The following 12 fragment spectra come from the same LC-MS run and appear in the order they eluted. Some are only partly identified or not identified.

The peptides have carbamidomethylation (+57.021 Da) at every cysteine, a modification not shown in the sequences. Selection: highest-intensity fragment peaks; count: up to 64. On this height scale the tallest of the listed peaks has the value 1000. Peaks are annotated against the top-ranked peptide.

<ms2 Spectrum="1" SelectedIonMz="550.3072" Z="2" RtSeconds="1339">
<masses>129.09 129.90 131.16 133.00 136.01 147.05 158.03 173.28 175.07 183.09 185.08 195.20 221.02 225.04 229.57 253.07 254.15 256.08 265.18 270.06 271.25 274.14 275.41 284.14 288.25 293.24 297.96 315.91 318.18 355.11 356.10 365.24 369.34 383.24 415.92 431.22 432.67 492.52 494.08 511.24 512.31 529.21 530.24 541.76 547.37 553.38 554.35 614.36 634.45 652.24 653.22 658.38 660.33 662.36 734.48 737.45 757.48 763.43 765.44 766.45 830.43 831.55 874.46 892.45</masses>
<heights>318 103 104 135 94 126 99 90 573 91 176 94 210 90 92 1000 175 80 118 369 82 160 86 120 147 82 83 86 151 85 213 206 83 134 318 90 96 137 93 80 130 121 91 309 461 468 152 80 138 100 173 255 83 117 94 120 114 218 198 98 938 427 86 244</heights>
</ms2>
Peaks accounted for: 175.07: y1 +R | 547.37: y4 +VIC | 662.36: y5 +N[+0.9840] | 830.43: y7 +PA | 415.92: y7++ | 270.06: b2 +IR | 553.38: b5 +PAN[+0.9840] | 652.24: b6 +V | 765.44: b7 +I | 431.22: y3-NH3 | 253.07: b2-NH3 | 634.45: b6-H2O | 541.76: precursor-H2O++ | 554.35: b5 M+1 | 766.45: b7 M+1 | 831.55: y7 M+1
Top hit: IRPAN[+0.9840]VICR
How sure: 99%
Elemental formula: C46H82N16O13S; Calculated monoisotopic mass: 1098.5968 Da; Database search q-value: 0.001

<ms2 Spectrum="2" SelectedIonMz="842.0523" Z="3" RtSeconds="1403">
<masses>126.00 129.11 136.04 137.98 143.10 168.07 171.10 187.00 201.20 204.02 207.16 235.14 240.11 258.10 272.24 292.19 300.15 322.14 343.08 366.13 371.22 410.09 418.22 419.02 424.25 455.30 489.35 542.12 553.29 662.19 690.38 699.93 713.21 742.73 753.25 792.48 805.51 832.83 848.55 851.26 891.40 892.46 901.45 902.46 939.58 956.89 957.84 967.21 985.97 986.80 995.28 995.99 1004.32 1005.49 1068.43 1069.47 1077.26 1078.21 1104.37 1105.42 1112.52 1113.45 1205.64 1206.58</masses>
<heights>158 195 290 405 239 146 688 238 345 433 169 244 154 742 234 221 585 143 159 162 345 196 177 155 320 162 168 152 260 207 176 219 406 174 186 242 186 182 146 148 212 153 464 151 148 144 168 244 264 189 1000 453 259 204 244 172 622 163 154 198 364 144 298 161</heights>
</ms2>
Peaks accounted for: 424.25: y3 +NYK | 553.29: y4 +E | 690.38: y5 +H | 1005.49: y8 +LSN[+0.9840] | 901.45: y16++ | 967.21: y17++ +M | 995.28: y18++ +G | 1077.26: y19++ +Y | 1112.52: y20++ +A | 1205.64: y22++ +GE | 171.10: b2 +IG | 300.15: b3 +E | 371.22: b4 +A | 985.97: b19++ | 129.11: y1-H2O | 292.19: y2-H2O | 143.10: a2 | 272.24: a3 | 136.04: Y immonium
Top hit: IGEAYGMTESSGPHTLSN[+0.9840]HENYK via the M+1 peak
How sure: 80%
Alternative assignments: IGEAYGMTESSGPHTLSNHENYK via the M+2 peak (10%)
Deamidation and a 13C precursor both add about 1 Da.

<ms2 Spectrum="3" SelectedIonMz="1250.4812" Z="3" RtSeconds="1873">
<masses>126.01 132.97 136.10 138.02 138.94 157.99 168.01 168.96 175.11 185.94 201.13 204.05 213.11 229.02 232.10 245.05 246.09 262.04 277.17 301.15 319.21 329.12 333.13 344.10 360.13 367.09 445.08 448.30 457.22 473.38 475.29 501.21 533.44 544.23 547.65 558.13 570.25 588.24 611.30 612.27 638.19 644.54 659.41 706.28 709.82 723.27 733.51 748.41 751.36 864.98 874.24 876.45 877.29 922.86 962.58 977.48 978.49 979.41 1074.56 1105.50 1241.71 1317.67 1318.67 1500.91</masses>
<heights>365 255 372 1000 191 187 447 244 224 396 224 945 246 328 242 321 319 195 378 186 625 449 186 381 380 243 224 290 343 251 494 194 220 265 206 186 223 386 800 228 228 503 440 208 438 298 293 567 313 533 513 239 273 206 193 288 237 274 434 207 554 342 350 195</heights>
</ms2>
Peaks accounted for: 175.11: y1 +R | 262.04: y2 +S | 319.21: y3 +G | 448.30: y4 +E | 611.30: y5 +Y | 748.41: y6 +H | 876.45: y7 +Q | 977.48: y8 +T | 1105.50: y9 +Q | 1317.67: y11 +PD | 659.41: y11++ | 709.82: y12++ +T | 874.24: y15++ +PAC | 962.58: y24+++ | 229.02: b2 +LD | 344.10: b3 +D | 588.24: b5 +ED | 751.36: b6 +Y | 1500.91: b25++ | 301.15: y3-H2O | 570.25: b5-H2O | 201.13: a2 | 723.27: a6 | 864.98: b14++ or y15-H2O++ | 136.10: Y immonium | 612.27: y5 M+1 | 1318.67: y11 M+1
Top hit: LDDEDYLCEDGCQN[+0.9840]NCPACTPDQTQHYEGSR via the M+1 peak
How sure: 75%
Alternative assignments: LDDEDYLCEDGCQN[+0.9840]N[+0.9840]CPACTPDQTQHYEGSR (10%)
Organism: Sus scrofa

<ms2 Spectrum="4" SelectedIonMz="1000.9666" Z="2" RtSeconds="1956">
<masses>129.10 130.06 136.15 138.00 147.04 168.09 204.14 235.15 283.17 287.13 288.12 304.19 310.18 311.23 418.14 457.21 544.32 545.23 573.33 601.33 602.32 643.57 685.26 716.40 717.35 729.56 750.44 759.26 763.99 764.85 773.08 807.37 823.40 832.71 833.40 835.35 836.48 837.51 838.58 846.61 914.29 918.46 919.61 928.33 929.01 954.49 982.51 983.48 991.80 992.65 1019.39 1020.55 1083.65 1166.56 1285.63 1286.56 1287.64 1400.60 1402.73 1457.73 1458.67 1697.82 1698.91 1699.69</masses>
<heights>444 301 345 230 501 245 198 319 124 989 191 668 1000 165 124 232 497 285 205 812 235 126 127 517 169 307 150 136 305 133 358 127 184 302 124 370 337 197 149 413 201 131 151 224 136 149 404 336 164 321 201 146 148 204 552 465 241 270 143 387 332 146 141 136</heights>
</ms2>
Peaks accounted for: 147.04: y1 +K | 310.18: y2 +Y | 457.21: y3 +F | 544.32: y4 +S | 716.40: y6 +GN[+0.9840] | 918.46: y8 +SD | 1019.39: y9 +T | 1166.56: y10 +F | 1400.60: y12 +PH | 1697.82: y15 +PAE | 304.19: b2 +FR | 601.33: b5 +PAE | 835.35: b7 +PH | 982.51: b8 +F | 1083.65: b9 +T | 1285.63: b11 +SD | 1457.73: b13 +GN[+0.9840] | 729.56: b13++ | 773.08: b14++ +S | 846.61: b15++ +F | 129.10: y1-H2O | 287.13: b2-NH3 | 573.33: a5 | 807.37: a7 | 954.49: a8 | 643.57: b11++ or y11-H2O++ | 991.80: precursor-H2O++ | 136.15: Y immonium | 602.32: b5 M+1 | 717.35: y6 M+1 | 1020.55: y9 M+1 | 1286.56: b11 M+1 | 1458.67: b13 M+1 | 1698.91: y15 M+1
Top hit: FRPAEPHFTSDGN[+0.9840]SFYK
How sure: 98%
Elemental formula: C92H125N23O28; Calculated monoisotopic mass: 1999.9064 Da; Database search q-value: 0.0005

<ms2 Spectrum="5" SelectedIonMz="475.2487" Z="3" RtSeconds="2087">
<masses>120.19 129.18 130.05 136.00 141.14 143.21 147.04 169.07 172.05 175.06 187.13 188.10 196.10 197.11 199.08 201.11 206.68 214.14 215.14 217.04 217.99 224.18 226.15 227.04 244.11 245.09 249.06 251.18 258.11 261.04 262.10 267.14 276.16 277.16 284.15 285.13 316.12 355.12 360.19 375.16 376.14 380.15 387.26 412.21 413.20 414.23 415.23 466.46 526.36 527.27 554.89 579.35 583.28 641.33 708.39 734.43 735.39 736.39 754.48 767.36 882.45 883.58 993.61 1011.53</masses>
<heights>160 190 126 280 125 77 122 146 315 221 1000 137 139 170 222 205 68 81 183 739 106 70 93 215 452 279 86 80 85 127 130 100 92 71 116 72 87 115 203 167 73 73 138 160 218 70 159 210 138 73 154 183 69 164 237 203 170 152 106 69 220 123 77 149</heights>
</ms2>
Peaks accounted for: 147.04: y1 +K | 276.16: y2 +E | 526.36: y4 +IH | 641.33: y5 +N[+0.9840] | 754.48: y6 +L | 882.45: y8 +GA | 554.89: y10++ +PE | 316.12: b3 +MLA | 258.11: y2-H2O | 217.04: a2 | 413.20: y3 or b4 | 1011.53: y9 or b10 | 883.58: y8 M+1
Top hit: MLAPEGALN[+0.9840]IHEK
How sure: 95%
Elemental formula: C62H102N16O20S; Calculated monoisotopic mass: 1422.7177 Da; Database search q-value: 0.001; Organism: Sus scrofa

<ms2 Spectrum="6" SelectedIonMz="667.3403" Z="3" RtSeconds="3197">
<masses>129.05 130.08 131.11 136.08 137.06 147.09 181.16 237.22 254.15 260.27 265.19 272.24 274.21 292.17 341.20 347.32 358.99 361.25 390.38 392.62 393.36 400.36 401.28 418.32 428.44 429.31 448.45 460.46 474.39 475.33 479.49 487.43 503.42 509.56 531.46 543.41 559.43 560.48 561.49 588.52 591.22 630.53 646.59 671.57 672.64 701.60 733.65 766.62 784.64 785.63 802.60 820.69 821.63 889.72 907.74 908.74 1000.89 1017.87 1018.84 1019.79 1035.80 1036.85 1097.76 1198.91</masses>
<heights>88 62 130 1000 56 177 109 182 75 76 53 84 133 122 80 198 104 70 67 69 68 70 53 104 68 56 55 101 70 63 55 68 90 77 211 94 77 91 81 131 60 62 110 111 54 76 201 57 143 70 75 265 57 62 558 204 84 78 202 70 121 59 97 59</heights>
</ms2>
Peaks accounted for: 147.09: y1 +K | 260.27: y2 +I | 347.32: y3 +S | 460.46: y4 +L | 646.59: y6 +N[+0.9840]A | 733.65: y7 +S | 907.74: y9 +SS | 1035.80: y10 +Q | 1198.91: y11 +Y | 274.21: b2 +LC | 361.25: b3 +S | 418.32: b4 +G | 588.52: b6 +IG | 701.60: b7 +L | 889.72: y9-H2O | 509.56: y10-H2O++ | 400.36: b4-H2O | 784.64: b8-H2O | 474.39: b9-H2O++ | 390.38: a4 | 503.42: a5 | 560.48: a6 | 531.46: y5 or b5 | 820.69: y8 or y16++ | 136.08: Y immonium | 785.63: b8-H2O M+1 | 908.74: y9 M+1 | 1036.85: y10 M+1
Top hit: LCSGIGLTYQSSSN[+0.9840]ALSIK
How sure: 98%
Elemental formula: C85H142N22O31S; Calculated monoisotopic mass: 1998.9932 Da; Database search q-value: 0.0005

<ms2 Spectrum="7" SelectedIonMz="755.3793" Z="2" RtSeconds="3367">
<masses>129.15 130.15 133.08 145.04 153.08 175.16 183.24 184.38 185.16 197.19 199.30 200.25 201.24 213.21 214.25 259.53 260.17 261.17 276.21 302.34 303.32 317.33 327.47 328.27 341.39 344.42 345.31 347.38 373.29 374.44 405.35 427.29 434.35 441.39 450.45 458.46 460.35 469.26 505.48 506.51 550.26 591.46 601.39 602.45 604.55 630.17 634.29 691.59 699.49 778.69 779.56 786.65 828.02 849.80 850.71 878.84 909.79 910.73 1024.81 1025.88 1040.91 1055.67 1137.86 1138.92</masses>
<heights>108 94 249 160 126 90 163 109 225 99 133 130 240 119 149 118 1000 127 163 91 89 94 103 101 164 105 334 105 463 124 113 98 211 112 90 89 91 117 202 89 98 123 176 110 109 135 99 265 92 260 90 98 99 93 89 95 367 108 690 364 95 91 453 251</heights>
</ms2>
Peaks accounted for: 347.38: y3 +SIK | 434.35: y4 +S | 505.48: y5 +A | 604.55: y6 +V | 691.59: y7 +S | 778.69: y8 +S | 909.79: y9 +M | 1024.81: y10 +N[+0.9840] | 1137.86: y11 +I | 145.04: b2 +SG | 373.29: b4 +N[+0.9840]I | 601.39: b6 +IN[+0.9840] | 129.15: y1-H2O | 469.26: b5-NH3 | 345.31: a4 | 458.46: a5 | 260.17: b3 or y2 | 374.44: b4 M+1 | 506.51: y5 M+1 | 779.56: y8 M+1 | 910.73: y9 M+1 | 1025.88: y10 M+1 | 1138.92: y11 M+1
Top hit: SGN[+0.9840]IIN[+0.9840]MSSVASSIK
How sure: 95%
Elemental formula: C62H108N16O25S; Calculated monoisotopic mass: 1508.7392 Da; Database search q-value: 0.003; Organism: Sus scrofa

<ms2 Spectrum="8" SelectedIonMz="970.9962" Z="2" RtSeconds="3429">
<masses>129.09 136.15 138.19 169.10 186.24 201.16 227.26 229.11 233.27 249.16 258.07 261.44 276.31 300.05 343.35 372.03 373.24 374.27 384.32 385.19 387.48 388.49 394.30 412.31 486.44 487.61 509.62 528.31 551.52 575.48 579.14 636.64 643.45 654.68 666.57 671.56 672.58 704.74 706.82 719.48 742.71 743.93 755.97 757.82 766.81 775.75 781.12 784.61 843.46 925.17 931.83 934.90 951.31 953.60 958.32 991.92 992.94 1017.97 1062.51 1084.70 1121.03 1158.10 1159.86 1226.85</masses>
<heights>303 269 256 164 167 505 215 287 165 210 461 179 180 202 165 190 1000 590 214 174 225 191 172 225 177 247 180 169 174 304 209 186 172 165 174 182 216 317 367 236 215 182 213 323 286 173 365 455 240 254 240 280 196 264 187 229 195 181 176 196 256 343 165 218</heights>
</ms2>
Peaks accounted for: nothing assigned
Top hit: not identified

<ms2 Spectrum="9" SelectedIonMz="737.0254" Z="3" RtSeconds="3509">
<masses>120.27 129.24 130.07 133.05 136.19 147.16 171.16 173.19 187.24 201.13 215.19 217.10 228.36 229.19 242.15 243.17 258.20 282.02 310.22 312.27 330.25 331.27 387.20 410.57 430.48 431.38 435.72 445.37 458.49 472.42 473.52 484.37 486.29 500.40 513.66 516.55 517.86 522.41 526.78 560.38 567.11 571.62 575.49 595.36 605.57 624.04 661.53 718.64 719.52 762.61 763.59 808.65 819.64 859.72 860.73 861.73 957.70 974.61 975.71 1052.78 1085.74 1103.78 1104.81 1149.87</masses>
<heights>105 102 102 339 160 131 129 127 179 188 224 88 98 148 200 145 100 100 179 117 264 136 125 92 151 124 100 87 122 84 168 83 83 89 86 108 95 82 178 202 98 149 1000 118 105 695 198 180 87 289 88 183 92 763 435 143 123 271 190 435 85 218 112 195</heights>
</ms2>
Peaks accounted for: 147.16: y1 +K | 310.22: y2 +Y | 473.52: y3 +Y | 560.38: y4 +S | 661.53: y5 +T | 762.61: y6 +T | 859.72: y7 +P | 430.48: y7++ | 974.61: y8 +D | 1103.78: y9 +E | 215.19: b2 +IT | 330.25: b3 +N[+0.9840] | 571.62: b5 +LQ | 718.64: b6 +F | 819.64: b7 +T | 129.24: y1-H2O | 957.70: y8-NH3 | 312.27: b3-H2O | 187.24: a2 | 120.27: F immonium | 136.19: Y immonium | 719.52: b6 M+1 | 763.59: y6 M+1 | 860.73: y7 M+1 | 975.71: y8 M+1 | 1104.81: y9 M+1
Top hit: ITN[+0.9840]LQFTSSLEDPTTSYYK
How sure: 98%
Elemental formula: C99H149N21O36; Calculated monoisotopic mass: 2208.0474 Da; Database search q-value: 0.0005

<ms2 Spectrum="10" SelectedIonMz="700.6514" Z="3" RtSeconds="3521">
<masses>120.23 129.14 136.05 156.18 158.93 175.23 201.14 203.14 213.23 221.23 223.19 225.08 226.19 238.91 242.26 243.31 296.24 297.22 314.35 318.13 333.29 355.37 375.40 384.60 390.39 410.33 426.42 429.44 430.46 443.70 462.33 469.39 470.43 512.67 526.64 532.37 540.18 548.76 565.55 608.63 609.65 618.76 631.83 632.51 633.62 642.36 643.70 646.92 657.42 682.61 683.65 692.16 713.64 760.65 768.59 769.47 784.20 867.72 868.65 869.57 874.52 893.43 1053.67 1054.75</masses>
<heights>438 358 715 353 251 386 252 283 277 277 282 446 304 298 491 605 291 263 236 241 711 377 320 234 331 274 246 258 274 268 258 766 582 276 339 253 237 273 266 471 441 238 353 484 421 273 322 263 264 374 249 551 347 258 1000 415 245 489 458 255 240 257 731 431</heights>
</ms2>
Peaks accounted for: 175.23: y1 +R | 333.29: y3 +GT | 768.59: y6 +CCN[+0.9840] | 867.72: y7 +V | 1053.67: y9 +GE | 129.14: b2 +GA | 242.26: b3 +L | 430.46: y4-H2O | 355.37: b4-H2O | 426.42: b5-H2O | 608.63: y5 or b12-H2O++ | 120.23: F immonium | 769.47: y6 M+1 | 1054.75: y9 M+1
Top hit: GALMANFLTQGEVCCN[+0.9840]GTR
How sure: 99%
Elemental formula: C85H138N26O30S3; Calculated monoisotopic mass: 2098.9234 Da; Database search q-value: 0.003; Organism: Sus scrofa

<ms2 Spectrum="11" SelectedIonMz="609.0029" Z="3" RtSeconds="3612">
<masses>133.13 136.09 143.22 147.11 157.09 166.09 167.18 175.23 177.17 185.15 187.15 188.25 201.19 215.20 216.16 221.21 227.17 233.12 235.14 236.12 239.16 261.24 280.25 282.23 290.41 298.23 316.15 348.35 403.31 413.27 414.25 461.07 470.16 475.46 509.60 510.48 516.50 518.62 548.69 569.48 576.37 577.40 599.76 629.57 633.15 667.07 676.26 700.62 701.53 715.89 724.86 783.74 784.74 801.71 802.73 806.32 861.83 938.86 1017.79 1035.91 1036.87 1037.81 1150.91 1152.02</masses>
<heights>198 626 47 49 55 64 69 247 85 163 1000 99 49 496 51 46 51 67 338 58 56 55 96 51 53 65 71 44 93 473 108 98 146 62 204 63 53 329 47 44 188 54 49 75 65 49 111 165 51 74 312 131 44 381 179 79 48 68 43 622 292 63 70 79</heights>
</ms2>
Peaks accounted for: 175.23: y1 +R | 290.41: y2 +N[+0.9840] | 403.31: y3 +L | 516.50: y4 +I | 629.57: y5 +L | 700.62: y6 +A | 801.71: y7 +T | 938.86: y8 +H | 470.16: y8++ | 1035.91: y9 +P | 518.62: y9++ | 1150.91: y10 +D | 676.26: y12++ +SL | 724.86: y13++ +P | 806.32: y14++ +Y | 215.20: b2 +TL | 475.46: b4 +YP | 783.74: y7-H2O | 461.07: y8-H2O++ | 509.60: y9-H2O++ | 187.15: a2 | 136.09: Y immonium | 701.53: y6 M+1 | 784.74: y7-H2O M+1 | 802.73: y7 M+1 | 1036.87: y9 M+1
Top hit: TLYPSLDPHTALILN[+0.9840]R
How sure: 98%
Elemental formula: C83H133N21O25; Calculated monoisotopic mass: 1823.9781 Da; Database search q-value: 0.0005

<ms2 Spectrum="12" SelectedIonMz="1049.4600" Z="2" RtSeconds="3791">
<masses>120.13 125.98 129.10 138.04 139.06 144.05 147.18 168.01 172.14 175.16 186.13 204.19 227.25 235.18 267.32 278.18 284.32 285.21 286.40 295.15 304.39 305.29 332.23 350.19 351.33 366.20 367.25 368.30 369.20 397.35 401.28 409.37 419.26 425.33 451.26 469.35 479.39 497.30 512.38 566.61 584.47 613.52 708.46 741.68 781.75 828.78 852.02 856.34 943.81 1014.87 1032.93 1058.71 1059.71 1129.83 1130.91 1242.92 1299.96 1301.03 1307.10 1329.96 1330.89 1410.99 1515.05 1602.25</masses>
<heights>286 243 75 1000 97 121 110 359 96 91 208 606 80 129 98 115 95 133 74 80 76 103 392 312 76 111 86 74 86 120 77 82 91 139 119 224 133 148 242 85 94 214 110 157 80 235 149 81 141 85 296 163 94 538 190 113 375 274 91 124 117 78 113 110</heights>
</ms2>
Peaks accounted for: 147.18: y1 +K | 278.18: y2 +M | 425.33: y3 +F | 512.38: y4 +S | 613.52: y5 +T | 741.68: y7 +GA | 828.78: y8 +S | 943.81: y9 +D | 1058.71: y10 +D | 1129.83: y11 +A | 1242.92: y12 +I | 1299.96: y13 +G | 1515.05: y15 +SQ | 350.19: b3 +N[+0.9840]SF | 497.30: b4 +F | 584.47: b5 +S | 856.34: b8 +SQG | 129.10: y1-H2O | 1410.99: y14-NH3 | 186.13: b2-NH3 | 332.23: b3-H2O | 479.39: b4-H2O | 566.61: b5-H2O | 781.75: b7-H2O | 175.16: a2 | 469.35: a4 | 120.13: F immonium | 351.33: b3 M+1 | 1059.71: y10 M+1 | 1130.91: y11 M+1 | 1301.03: y13 M+1
Top hit: N[+0.9840]SFFSSQGIADDSGATSFMK
How sure: 98%
Elemental formula: C90H132N22O34S; Calculated monoisotopic mass: 2096.8997 Da; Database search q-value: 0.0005

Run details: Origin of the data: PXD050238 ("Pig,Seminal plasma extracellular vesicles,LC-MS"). The specimen is from Sus scrofa domesticus. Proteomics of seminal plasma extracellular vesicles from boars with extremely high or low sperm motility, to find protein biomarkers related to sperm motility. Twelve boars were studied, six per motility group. Protease: trypsin. MS2 spectra: HCD, acquired on Orbitrap Fusion. MS2 resolution: low (0.5 m/z tolerance).